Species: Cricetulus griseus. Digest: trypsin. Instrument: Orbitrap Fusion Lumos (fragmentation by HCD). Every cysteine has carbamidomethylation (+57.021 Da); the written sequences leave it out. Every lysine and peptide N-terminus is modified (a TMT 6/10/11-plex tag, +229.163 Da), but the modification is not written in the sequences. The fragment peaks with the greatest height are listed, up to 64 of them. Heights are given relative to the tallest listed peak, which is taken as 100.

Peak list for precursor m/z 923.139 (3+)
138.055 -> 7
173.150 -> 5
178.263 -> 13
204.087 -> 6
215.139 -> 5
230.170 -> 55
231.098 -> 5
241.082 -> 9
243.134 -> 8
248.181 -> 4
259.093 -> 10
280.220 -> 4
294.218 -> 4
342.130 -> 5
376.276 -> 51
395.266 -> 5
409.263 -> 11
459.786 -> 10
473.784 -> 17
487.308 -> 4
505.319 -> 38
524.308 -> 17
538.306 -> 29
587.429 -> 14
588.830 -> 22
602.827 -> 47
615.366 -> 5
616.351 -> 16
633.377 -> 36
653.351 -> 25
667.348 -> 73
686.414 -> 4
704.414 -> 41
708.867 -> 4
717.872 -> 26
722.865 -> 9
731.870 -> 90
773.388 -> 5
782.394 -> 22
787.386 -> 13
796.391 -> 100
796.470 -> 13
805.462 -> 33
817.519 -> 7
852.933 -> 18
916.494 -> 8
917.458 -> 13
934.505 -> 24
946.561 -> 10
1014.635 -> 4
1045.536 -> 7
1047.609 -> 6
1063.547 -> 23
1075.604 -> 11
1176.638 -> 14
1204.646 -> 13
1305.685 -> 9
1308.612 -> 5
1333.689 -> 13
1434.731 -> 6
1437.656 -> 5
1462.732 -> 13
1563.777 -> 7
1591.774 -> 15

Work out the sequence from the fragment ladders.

The precursor at m/z 923.139, charge 3+, has a neutral mass of 2766.395 Da.

We read the y series from the C-terminus, starting from water plus a proton (19.018):
y1 376.276: +357.258 = K(+229.16)
y2 505.319: +129.043 = E
y3 633.377: +128.058 = Q
y4 704.414: +71.037 = A
y5 805.462: +101.048 = T
y6 934.505: +129.043 = E
y7 1063.547: +129.042 = E
y8 1176.638: +113.091 = L/I
y9 1305.685: +129.047 = E
The whole peptide (MH+) lies 1461.72 above the last y ion, matching an open gap

Take a proton (1.007) as the start and read the b series from the N-terminus:
b1 587.429: +586.422 = K(+229.16) with the terminal +229.16
b3 817.519: +230.090 = maybe E + T, or M + V; order not shown
b4 946.561: +129.042 = E
b5 1075.604: +129.043 = E
b6 1204.646: +129.042 = E
b7 1333.689: +129.043 = E
b8 1462.732: +129.043 = E
b9 1591.774: +129.042 = E

Combined: K(230.090 Da)EEEEEELEETAQEK. These steps give only the mass of each gap. Each L may be isoleucine.

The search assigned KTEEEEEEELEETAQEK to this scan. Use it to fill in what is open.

TE accounts for the 230.090 gap (calc. 230.090).
Calculated mass 2766.390 Da; observed 2766.395 Da.

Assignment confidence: 0.99
Ions assigned: 215.139 = internal-EL-CO, 230.170 = cleaved tag, 231.098 = internal-TE, 241.082 = internal-EE-H2O, 243.134 = internal-EL, 259.093 = internal-EE, 294.218 = b1 2+, 376.276 = y1, 409.263 = b3 2+, 473.784 = b4 2+, 487.308 = y2-H2O, 505.319 = y2, 538.306 = b5 2+, 587.429 = b1, 602.827 = b6 2+, 615.366 = y3-H2O, 616.351 = y3-NH3, 633.377 = y3, 667.348 = b7 2+, 704.414 = y4, 722.865 = b8-H2O 2+, 731.870 = b8 2+, 787.386 = b9-H2O 2+, 796.391 = b9 2+, 805.462 = y5, 817.519 = b3, 852.933 = b10 2+, 916.494 = y6-H2O, 917.458 = b11 2+, 934.505 = y6, 946.561 = b4, 1045.536 = y7-H2O, 1047.609 = a5, 1063.547 = y7, 1075.604 = b5, 1176.638 = y8, 1204.646 = b6, 1305.685 = y9, 1333.689 = b7, 1434.731 = a8, 1462.732 = b8, 1563.777 = a9, 1591.774 = b9